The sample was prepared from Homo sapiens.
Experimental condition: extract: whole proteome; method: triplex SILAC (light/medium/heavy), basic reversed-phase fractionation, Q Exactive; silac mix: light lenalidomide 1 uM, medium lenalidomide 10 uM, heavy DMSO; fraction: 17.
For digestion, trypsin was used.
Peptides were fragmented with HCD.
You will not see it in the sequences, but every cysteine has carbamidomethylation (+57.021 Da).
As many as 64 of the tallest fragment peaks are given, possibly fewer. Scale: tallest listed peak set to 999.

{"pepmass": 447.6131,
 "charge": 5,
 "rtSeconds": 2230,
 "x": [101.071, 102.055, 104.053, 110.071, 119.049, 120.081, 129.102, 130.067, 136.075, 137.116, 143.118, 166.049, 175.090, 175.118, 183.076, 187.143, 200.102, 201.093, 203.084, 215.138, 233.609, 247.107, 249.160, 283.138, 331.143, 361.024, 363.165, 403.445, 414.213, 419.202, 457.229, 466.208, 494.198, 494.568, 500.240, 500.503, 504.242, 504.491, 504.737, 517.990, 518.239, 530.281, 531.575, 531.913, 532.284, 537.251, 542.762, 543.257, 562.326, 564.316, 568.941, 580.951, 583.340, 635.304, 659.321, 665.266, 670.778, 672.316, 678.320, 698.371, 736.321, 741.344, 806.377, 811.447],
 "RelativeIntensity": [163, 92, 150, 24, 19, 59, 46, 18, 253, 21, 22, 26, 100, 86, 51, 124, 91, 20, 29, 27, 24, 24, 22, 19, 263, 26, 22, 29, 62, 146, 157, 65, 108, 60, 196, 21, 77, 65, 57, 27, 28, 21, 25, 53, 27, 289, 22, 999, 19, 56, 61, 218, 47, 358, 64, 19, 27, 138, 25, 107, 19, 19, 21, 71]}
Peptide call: MAQYLEEERHMREENLR, 0.98
PTMs: none | Theoretical neutral mass: 2233.0368 Da | Explained intensity: 62% | Protein: Coiled-coil domain-containing protein 6 (CCDC6, Q16204) | Position in protein: 287-303 | Taxon: Homo sapiens | Observed mass: 2233.029 Da | Residues the ladder does not order: M1-A2, H10-L16
Fragment annotation: 101.071: imm(Q); 102.055: imm(E); 104.053: imm(M); 110.071: imm(H); 136.075: imm(Y); 175.090: a2; 175.118: y1; 200.102: AQ internal; 203.084: b2; 331.143: b3; 363.165: AQY internal; 414.213: y9³⁺; 457.229: y10³⁺; 466.208: a4; 494.198: b4; 500.240: y11³⁺; 542.762: y8²⁺; 543.257: y12³⁺; 580.951: y13³⁺; 635.304: y14³⁺; 736.321: b6; 741.344: y11-NH3²⁺